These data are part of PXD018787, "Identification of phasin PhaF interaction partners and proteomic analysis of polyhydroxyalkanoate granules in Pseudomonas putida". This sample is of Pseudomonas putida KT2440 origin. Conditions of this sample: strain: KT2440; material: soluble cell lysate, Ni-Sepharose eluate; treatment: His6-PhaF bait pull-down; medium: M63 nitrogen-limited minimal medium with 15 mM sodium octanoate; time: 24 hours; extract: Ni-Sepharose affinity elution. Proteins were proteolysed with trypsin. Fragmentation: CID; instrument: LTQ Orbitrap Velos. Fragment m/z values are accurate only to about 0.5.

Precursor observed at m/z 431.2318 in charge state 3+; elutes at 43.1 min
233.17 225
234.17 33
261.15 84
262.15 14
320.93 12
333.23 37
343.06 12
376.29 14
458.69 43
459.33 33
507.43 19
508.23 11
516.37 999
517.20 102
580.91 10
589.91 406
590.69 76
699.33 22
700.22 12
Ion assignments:
m/z 516.37: y4
m/z 517.20: y4 M+1
Candidate: QEIEFEQKLK
P(correct): 0.60